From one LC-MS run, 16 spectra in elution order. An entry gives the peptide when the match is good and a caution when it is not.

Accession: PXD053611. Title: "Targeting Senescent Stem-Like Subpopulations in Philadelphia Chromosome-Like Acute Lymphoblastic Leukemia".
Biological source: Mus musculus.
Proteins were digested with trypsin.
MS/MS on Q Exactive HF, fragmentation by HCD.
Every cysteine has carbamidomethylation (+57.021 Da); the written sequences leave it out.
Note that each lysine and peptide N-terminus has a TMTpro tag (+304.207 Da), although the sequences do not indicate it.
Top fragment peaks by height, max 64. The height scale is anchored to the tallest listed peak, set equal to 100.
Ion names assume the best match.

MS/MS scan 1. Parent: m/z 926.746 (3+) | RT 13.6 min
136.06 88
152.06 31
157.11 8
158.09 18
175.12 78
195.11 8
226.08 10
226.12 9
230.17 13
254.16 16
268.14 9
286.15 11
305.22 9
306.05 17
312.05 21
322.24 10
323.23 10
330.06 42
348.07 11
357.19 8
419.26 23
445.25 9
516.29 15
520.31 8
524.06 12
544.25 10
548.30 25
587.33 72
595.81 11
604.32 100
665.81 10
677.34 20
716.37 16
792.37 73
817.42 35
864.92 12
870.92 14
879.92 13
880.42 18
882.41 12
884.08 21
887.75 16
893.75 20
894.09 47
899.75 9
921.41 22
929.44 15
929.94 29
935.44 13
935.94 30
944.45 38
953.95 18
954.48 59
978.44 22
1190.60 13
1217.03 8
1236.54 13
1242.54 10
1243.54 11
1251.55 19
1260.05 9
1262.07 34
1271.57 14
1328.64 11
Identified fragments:
y1: 175.12
y4: 445.25
y5: 516.29
y6: 587.33
y7: 716.37
y8: 817.42
y9: 954.48
y11^2: 604.32
b1: 419.26
b2: 548.30
b3: 677.34
b4: 792.37
b5: 921.41
b6: 978.44
y1-H2O: 157.11
y1-NH3: 158.09
y2-NH3: 286.15
y3-NH3: 357.19
y11-NH3: 1190.60
y11-NH3^2: 595.81
y17-H3PO4^2: 879.92
y18-H3PO4^2: 944.45
a2: 520.31
precursor-H3PO4^3: 893.75
internal-PR: 254.16
whole tag: 305.22
y17-H3PO4^2 13C: 880.42
precursor-H3PO4^3 13C: 894.09
Call: NEEDEGHSNSS(+79.97)PRHTEAAAAQR selected as M+1 (probable, 85%); alternatively NEEDEGHS(+79.97)NSSPRHTEAAAAQR selected as M+1 (outside chance, 10%)
The fragments leave the site open.
Species: Mus musculus

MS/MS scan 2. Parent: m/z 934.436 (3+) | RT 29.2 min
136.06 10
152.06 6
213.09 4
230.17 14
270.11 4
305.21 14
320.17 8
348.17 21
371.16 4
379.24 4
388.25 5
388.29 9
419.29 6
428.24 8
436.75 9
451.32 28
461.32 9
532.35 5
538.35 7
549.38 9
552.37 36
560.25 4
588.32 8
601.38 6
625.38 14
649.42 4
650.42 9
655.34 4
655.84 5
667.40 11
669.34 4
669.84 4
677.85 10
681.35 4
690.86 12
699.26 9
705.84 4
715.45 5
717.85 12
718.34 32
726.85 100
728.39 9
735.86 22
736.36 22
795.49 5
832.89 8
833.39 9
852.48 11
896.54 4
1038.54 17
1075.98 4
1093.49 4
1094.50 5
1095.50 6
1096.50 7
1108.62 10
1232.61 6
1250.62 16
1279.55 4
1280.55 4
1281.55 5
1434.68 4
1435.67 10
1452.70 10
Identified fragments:
y1: 451.32
y2: 552.37
y3: 667.40
y5: 852.48
y7: 1038.54
y9: 1250.62
b1: 461.32
b2: 532.35
y9-H2O: 1232.61
b3-H3PO4: 601.38
b4-H3PO4^2: 379.24
b5-H3PO4^2: 436.75
b9-H3PO4^2: 669.34
b10-H3PO4: 1452.70
b10-H3PO4^2: 726.85
b12-H3PO4^2: 832.89
b17-H3PO4^2: 1075.98
internal-DP: 213.09
internal-PDG: 270.11
whole tag: 305.21
b9-H3PO4^2 13C: 669.84
b12-H3PO4^2 13C: 833.39
Call: RAS(+79.97)RDSFCADPDGEGQDTK selected as M+1 (probable, 95%); alternatively RASRDS(+79.97)FCADPDGEGQDTK selected as M+1 (outside chance, 5%)
The fragments leave the site open.
Species: Mus musculus

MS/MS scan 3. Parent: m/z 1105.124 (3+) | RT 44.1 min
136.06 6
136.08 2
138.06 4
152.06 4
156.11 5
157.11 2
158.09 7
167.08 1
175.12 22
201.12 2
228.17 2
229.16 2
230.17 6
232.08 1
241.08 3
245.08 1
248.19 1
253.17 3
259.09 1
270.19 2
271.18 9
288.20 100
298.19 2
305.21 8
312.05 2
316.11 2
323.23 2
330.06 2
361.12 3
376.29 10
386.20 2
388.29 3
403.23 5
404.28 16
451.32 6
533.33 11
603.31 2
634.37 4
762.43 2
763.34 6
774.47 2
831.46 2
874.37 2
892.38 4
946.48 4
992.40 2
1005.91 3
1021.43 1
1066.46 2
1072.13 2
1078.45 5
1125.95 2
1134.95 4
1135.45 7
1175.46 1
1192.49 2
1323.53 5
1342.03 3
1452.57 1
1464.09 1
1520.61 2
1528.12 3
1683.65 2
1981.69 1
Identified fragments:
y1: 175.12
y2: 288.20
y3: 403.23
y5: 603.31
y6: 763.34
y7: 892.38
y8: 1021.43
y9: 1078.45
y10: 1192.49
y11: 1323.53
y12: 1452.57
y14: 1683.65
y17^2: 1005.91
y19^2: 1134.95
b1: 404.28
b2: 533.33
b3: 634.37
b4: 762.43
y1-H2O: 157.11
y1-NH3: 158.09
y2-H2O: 270.19
y2-NH3: 271.18
y3-NH3: 386.20
y7-H2O: 874.37
y10-NH3: 1175.46
y19-H2O^2: 1125.95
b5-H3PO4: 831.46
b6-H3PO4: 946.48
b23-H3PO4^2: 1464.09
a1: 376.29
precursor-H3PO4^3: 1072.13
internal-AC: 232.08
internal-EE-H2O: 241.08
internal-DE: 245.08
internal-EE: 259.09
internal-GEE: 316.11
internal-ACE: 361.12
whole tag: 305.21
y19^2 13C: 1135.45
Call: VETQS(+79.97)DEENGRACEMNGEECAEDLR selected as M+1 (secure, 99%)
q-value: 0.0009; Species: Mus musculus

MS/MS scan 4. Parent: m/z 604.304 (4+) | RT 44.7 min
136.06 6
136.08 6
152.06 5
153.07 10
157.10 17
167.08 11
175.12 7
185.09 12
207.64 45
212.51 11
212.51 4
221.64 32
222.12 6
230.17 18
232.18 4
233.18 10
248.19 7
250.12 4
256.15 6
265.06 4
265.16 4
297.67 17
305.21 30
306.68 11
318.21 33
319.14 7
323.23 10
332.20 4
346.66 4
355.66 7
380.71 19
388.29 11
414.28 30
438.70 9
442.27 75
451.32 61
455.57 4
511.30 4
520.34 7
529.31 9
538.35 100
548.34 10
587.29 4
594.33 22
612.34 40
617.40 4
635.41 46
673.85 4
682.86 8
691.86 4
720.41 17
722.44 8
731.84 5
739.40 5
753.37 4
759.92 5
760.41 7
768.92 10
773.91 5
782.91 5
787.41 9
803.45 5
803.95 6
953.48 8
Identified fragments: none
Call: unidentified

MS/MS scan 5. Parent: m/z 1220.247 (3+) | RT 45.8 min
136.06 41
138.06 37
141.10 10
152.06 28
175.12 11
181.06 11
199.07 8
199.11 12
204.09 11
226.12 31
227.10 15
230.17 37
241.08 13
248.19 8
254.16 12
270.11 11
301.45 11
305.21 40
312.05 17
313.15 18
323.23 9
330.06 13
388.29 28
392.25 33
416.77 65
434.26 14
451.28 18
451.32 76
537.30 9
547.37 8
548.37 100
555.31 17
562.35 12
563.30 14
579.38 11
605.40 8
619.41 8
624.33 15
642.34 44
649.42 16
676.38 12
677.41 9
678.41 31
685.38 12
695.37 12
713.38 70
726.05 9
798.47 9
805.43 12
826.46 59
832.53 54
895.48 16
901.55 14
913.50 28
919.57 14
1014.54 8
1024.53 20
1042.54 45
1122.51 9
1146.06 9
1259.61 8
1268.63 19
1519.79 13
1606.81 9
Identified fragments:
y1: 451.32
y2: 579.38
y4: 832.53
y4^2: 416.77
b1: 392.25
b2: 555.31
b3: 642.34
b4: 713.38
b5: 826.46
b6: 913.50
b7: 1042.54
b9: 1268.63
y2-NH3: 562.35
y5-H3PO4: 901.55
y5-H3PO4^2: 451.28
y20-H3PO4^2: 1146.06
b2-H2O: 537.30
b3-H2O: 624.33
b4-H2O: 695.37
b6-H2O: 895.48
b7-H2O: 1024.53
a4: 685.38
a5: 798.47
a7: 1014.54
internal-EP-CO: 199.11
internal-PQ: 226.12
internal-EP: 227.10
internal-PR: 254.16
internal-PQS: 313.15
whole tag: 305.21
Call: SYSALSEPEPQSSASQSSGASEADS(+79.97)PRQK selected as M+2 (probable, 85%)
Species: Mus musculus

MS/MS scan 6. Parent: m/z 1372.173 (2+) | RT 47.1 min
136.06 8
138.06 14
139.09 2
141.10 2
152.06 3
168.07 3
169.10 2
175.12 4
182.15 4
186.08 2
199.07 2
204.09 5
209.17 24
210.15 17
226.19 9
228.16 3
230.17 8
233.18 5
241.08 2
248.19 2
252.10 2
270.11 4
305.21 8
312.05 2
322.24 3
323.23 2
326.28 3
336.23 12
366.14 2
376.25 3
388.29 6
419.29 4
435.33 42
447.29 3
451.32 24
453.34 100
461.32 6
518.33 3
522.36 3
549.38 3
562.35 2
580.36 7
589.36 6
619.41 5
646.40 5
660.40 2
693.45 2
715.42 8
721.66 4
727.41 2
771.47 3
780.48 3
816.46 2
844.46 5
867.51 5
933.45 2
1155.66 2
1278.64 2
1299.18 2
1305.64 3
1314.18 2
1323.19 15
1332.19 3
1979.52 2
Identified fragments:
y1: 451.32
y2: 580.36
y3: 693.45
y4: 780.48
y5: 867.51
b1: 461.32
b3: 646.40
y2-H2O: 562.35
b4-H3PO4: 715.42
b5-H3PO4: 844.46
b10-H3PO4: 1305.64
b16-H3PO4^2: 933.45
precursor-H3PO4^2: 1323.19
whole tag: 305.21
Call: RANS(+79.97)EASSSEGQ(+0.98)SSLSSLEK (uncertain, 40%); alternatively RANS(+79.97)EASSSEGQSSLSSLEK selected as M+1 (outside chance, 20%); alternatively RANSEAS(+79.97)SSEGQSSLSSLEK selected as M+1 (outside chance, 5%); alternatively RANSEASS(+79.97)SEGQSSLSSLEK selected as M+1 (outside chance, 5%)

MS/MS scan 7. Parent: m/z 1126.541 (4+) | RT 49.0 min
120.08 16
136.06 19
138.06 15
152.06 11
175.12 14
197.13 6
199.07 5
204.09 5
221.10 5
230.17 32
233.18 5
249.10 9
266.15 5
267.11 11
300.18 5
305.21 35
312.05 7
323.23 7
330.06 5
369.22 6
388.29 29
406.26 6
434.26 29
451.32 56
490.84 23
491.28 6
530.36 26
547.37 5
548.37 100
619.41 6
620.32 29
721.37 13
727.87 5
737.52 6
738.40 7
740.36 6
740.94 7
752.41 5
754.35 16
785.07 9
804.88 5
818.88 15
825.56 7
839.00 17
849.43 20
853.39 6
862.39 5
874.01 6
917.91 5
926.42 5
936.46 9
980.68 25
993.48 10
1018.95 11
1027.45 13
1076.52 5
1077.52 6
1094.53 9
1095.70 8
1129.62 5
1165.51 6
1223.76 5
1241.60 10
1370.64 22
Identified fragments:
y1: 451.32
y2: 548.37
y3: 980.68
y3^2: 490.84
y4: 1095.70
y5: 1223.76
y7^2: 740.94
y9^2: 839.00
b1: 434.26
b2: 491.28
b3: 620.32
b4: 721.37
b5: 849.43
b6: 936.46
b7: 993.48
b8: 1094.53
b9: 1241.60
b10: 1370.64
b11^2: 754.35
b12^2: 818.88
b13^2: 862.39
b14^2: 926.42
b16^2: 1027.45
y2-H2O: 530.36
b8-H2O: 1076.52
b13-H2O^2: 853.39
b14-NH3^2: 917.91
b16-NH3^2: 1018.95
a1: 406.26
internal-PV: 197.13
internal-EH-H2O: 249.10
internal-EH: 267.11
F immonium: 120.08
whole tag: 305.21
b8-H2O 13C: 1077.52
Call: EGETQSGTFEHESQSDFQNSQS(+79.97)PVQEQDKPK selected as M+2 (favoured, 75%); alternatively EGETQSGTFEHESQSDFQNS(+79.97)QSPVQEQDKPK selected as M+2 (outside chance, 20%)
The fragments leave the site open.
Species: Mus musculus

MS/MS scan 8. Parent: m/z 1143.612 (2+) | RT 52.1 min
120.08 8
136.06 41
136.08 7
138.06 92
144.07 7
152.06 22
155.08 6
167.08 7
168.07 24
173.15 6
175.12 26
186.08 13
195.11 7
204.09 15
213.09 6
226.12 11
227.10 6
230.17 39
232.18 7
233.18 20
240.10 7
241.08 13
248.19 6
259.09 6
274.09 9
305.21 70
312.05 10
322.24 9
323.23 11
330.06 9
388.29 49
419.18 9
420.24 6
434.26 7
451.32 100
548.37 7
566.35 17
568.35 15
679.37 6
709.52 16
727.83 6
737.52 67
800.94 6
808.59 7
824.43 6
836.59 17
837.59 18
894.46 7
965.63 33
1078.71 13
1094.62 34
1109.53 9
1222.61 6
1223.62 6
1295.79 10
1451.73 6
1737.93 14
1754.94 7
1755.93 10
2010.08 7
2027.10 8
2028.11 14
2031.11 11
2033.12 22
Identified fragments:
y1: 451.32
y2: 566.35
y4: 824.43
b1: 737.52
b2: 836.59
b3: 965.63
b4: 1078.71
y7-H3PO4: 1109.53
y8-H3PO4: 1222.61
a1: 709.52
a2: 808.59
whole tag: 305.21
b2 13C: 837.59
y8-H3PO4 13C: 1223.62
Call: KVELSES(+79.97)EEDK selected as M+1 (uncertain, 55%); alternatively KVELS(+79.97)ESEEDK selected as M+1 (outside chance, 35%)
The fragments leave the site open.
Species: Mus musculus

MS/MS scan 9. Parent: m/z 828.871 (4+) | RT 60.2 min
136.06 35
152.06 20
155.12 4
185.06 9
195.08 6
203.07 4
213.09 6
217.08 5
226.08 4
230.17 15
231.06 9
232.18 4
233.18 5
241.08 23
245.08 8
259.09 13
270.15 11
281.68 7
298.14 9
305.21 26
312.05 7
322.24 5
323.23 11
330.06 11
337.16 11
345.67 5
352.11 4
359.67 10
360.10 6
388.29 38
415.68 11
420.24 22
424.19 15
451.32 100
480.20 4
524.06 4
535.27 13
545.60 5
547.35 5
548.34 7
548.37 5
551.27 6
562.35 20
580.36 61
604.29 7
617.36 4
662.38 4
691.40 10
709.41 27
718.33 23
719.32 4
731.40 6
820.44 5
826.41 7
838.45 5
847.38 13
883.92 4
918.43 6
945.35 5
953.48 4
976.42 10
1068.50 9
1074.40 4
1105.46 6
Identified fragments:
y1: 451.32
y2: 580.36
y3: 709.41
y4: 838.45
y5: 953.48
y6: 1068.50
b1: 420.24
b2: 535.27
b5: 945.35
b6: 1074.40
y2-H2O: 562.35
y2-H2O^2: 281.68
y3-H2O: 691.40
y4-H2O: 820.44
b3-H3PO4: 604.29
b4-H3PO4: 718.33
b5-H3PO4: 847.38
b6-H3PO4: 976.42
b7-H3PO4: 1105.46
b9-H3PO4^2: 826.41
b10-H3PO4^2: 883.92
internal-DD-CO: 203.07
internal-DE-CO: 217.08
internal-DD: 231.06
internal-EE-H2O: 241.08
internal-DE: 245.08
internal-EE: 259.09
internal-DDE: 360.10
internal-NK: 547.35
internal-KD: 548.34
internal-NKD: 662.38
whole tag: 305.21
Call: DDS(+79.97)NEEENKDS(+79.97)LVDDEEEK selected as M+1 (secure, 99%)
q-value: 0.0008; Species: Mus musculus

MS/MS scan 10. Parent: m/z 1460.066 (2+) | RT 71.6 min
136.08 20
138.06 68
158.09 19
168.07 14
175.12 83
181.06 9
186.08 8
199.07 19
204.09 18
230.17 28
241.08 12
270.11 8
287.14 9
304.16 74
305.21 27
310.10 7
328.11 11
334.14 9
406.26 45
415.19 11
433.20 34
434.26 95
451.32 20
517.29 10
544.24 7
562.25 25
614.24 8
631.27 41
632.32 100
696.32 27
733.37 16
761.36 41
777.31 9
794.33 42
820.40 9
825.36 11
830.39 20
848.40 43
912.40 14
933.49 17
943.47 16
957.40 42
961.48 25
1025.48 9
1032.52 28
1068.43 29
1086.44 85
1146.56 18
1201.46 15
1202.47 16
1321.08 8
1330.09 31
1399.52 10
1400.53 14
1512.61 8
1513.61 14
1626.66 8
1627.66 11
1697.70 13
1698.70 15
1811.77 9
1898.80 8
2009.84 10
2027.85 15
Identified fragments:
y1: 175.12
y2: 304.16
y3: 433.20
y4: 562.25
b1: 434.26
b3: 696.32
b4: 825.36
b5: 912.40
b6: 1025.48
y1-NH3: 158.09
y2-NH3: 287.14
y3-H2O: 415.19
y4-H2O: 544.24
y5-H3PO4: 631.27
y6-H3PO4: 794.33
y7-H3PO4: 957.40
y8-H3PO4: 1086.44
y9-H3PO4: 1201.46
b2-CH4SO: 517.29
b3-CH4SO: 632.32
b4-CH4SO: 761.36
b5-CH4SO: 848.40
b6-CH4SO: 961.48
b7-CH4SO: 1032.52
b8-CH4SO: 1146.56
a1: 406.26
Y immonium: 136.08
whole tag: 305.21
y9-H3PO4 13C: 1202.47
Call: EM(+15.99)DESLANLS(+79.97)EDEYYS(+79.97)EEER selected as M+1 (probable, 95%)
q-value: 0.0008; Species: Mus musculus

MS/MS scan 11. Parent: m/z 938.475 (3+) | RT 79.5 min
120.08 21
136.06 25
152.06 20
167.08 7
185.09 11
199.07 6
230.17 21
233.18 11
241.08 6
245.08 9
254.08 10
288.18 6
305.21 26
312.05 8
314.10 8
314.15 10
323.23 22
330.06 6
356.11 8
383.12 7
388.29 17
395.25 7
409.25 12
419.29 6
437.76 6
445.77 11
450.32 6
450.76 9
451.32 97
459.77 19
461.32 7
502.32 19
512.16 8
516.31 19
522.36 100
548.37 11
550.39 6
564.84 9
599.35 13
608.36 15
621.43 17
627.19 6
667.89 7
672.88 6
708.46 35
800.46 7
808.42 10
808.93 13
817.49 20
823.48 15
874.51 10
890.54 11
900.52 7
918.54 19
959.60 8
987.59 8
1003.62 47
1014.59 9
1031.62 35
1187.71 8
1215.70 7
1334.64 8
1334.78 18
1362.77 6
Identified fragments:
y1: 451.32
y2: 522.36
y3: 621.43
y4: 708.46
y5: 823.48
b1: 461.32
b2^2: 288.18
b4: 817.49
b4^2: 409.25
b5: 918.54
b5^2: 459.77
b6: 1031.62
b6^2: 516.31
b7^2: 564.84
b8: 1215.70
b8^2: 608.36
b9: 1362.77
b4-NH3: 800.46
b5-H2O: 900.52
b5-H2O^2: 450.76
b6-NH3: 1014.59
b8-H2O^2: 599.35
b9-H2O^2: 672.88
a5: 890.54
a6: 1003.62
a8: 1187.71
a9: 1334.78
internal-PS-H2O: 167.08
internal-PS: 185.09
internal-DE: 245.08
F immonium: 120.08
whole tag: 305.21
Call: RNLETLPSFSS(+79.97)DEEDSVAK selected as M+1 (uncertain, 55%); alternatively RNLETLPSFS(+79.97)SDEEDSVAK selected as M+1 (outside chance, 35%); alternatively RNLETLPS(+79.97)FSSDEEDSVAK selected as M+1 (outside chance, 10%)
The fragments leave the site open.
Species: Mus musculus

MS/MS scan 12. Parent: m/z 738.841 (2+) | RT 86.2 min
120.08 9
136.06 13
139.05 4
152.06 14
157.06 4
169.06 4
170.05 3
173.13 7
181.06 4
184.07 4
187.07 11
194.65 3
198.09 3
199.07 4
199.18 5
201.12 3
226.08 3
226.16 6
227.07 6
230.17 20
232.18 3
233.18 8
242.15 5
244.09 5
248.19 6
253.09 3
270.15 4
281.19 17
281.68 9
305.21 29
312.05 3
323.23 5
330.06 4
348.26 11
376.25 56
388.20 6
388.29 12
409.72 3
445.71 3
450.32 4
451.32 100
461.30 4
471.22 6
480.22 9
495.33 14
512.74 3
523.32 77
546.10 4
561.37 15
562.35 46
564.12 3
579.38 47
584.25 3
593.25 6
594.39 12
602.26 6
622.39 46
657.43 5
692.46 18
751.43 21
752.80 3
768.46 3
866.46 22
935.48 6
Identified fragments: none
Call: no peptide assigned

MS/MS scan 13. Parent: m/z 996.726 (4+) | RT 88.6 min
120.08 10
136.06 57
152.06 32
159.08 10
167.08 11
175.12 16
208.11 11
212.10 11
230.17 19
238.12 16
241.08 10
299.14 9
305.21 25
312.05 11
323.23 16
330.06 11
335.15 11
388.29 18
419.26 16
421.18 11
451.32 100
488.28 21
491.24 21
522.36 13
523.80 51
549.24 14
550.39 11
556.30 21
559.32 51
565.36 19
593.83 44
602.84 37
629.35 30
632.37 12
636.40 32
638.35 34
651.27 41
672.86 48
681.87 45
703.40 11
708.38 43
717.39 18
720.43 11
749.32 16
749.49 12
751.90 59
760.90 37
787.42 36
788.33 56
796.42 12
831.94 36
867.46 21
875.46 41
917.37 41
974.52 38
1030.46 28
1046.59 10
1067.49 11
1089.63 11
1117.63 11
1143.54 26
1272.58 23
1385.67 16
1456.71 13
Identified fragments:
y1: 175.12
b1: 419.26
b7-NH3: 974.52
F immonium: 120.08
whole tag: 305.21
Call: NLTVDGSFGPWSPWTPCTHTDGTAVGSCLCRSR (outside chance, 25%); alternatively KVEET(+79.97)VAT(+79.97)SEMDESLECAGAQ(+0.98)SLPAEK selected as M+1 (outside chance, 5%)

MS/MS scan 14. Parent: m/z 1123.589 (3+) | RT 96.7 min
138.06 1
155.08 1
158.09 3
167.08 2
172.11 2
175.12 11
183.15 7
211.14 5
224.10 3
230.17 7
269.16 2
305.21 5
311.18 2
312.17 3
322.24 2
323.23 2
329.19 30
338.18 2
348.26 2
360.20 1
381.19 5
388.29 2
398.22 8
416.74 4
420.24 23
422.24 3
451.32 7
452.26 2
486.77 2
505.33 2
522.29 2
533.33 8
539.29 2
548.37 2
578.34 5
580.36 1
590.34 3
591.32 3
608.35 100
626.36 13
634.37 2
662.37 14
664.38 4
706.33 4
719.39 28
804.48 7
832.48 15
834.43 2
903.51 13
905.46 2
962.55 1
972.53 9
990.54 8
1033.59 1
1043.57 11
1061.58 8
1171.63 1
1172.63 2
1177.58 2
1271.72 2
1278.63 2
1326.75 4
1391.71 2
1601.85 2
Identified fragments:
y1: 175.12
y3: 329.19
y6: 706.33
b1: 420.24
b2: 533.33
b3: 662.37
b4: 719.39
b5: 832.48
b6: 903.51
b7: 990.54
b8: 1061.58
b10: 1271.72
y1-NH3: 158.09
y3-H2O: 311.18
y3-NH3: 312.17
y4-H3PO4: 398.22
y6-H3PO4: 608.35
y11-H3PO4: 1326.75
b7-H2O: 972.53
b8-H2O: 1043.57
a2: 505.33
a3: 634.37
a5: 804.48
a7: 962.55
a8: 1033.59
internal-PG: 155.08
internal-PI-CO: 183.15
internal-PI: 211.14
whole tag: 305.21
Call: DLEGLASAPIITGSQADGGKGDPLS(+79.97)PGR selected as M+1 (probable, 95%); alternatively DLEGLASAPIITGSQ(+0.98)ADGGKGDPLS(+79.97)PGR (outside chance, 5%)
Deamidation and a 13C precursor both add about 1 Da.
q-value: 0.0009; Species: Mus musculus

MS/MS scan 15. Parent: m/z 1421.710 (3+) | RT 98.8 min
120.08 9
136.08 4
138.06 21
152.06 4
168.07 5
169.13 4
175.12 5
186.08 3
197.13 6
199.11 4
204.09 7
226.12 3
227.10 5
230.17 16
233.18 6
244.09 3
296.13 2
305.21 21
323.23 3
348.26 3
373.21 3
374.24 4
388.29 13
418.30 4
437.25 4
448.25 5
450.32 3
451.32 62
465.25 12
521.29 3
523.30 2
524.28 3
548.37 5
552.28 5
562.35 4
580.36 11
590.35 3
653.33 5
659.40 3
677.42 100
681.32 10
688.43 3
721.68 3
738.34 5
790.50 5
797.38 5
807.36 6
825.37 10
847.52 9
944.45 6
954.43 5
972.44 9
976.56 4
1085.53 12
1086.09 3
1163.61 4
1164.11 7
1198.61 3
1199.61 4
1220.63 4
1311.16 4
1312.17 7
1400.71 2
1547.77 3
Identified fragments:
y1: 451.32
y2: 580.36
y3: 677.42
y4: 790.50
y5: 847.52
y6: 976.56
y8: 1220.63
b1: 465.25
b2: 552.28
b3: 681.32
b4: 738.34
b5: 825.37
b6: 972.44
b7: 1085.53
b8: 1198.61
b10: 1400.71
b11: 1547.77
b18^2: 1163.61
y2-H2O: 562.35
y3-H2O: 659.40
b5-H2O: 807.36
b6-H2O: 954.43
a1: 437.25
a2: 524.28
a3: 653.33
a5: 797.38
a6: 944.45
internal-PV-CO: 169.13
internal-PV: 197.13
internal-EP-CO: 199.11
internal-EP: 227.10
internal-DQ: 244.09
F immonium: 120.08
whole tag: 305.21
b18^2 13C: 1164.11
b8 13C: 1199.61
Call: CSEGSFLLTTFPRPVTVEPM(+15.99)DQLDDEEGLPEK selected as M+2 (uncertain, 55%); alternatively CSEGSFLLTTFPRPVTVEPM(+15.99)DQ(+0.98)LDDEEGLPEK selected as M+1 (outside chance, 35%)
Deamidation and a 13C precursor both add about 1 Da.
Species: Mus musculus

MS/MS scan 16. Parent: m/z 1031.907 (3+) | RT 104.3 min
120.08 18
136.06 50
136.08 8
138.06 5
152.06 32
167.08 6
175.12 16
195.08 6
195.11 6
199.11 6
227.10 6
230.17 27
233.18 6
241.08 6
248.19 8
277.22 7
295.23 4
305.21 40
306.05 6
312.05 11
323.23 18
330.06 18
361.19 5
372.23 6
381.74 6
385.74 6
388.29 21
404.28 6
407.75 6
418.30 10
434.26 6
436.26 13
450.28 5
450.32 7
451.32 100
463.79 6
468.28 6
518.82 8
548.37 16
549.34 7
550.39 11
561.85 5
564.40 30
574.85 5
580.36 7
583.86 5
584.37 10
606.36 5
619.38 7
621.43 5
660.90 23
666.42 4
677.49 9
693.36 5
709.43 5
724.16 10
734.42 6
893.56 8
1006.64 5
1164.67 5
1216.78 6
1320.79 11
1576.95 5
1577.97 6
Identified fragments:
y1: 451.32
y2: 564.40
y3: 677.49
y5: 893.56
y6: 1006.64
y8: 1216.78
b1: 436.26
b2: 549.34
b3: 606.36
b4: 734.42
b5^2: 583.86
b6^2: 619.38
y12-H3PO4: 1576.95
b5-H2O^2: 574.85
b7-H3PO4: 1320.79
b7-H3PO4^2: 660.90
b8-H3PO4^2: 709.43
whole tag: 305.21
b5^2 13C: 584.37
y12-H3PO4 13C: 1577.97
Call: MLGQKAT(+79.97)PPPS(+79.97)PLLSELLK selected as M+1 (secure, 99%)
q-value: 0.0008; Species: Mus musculus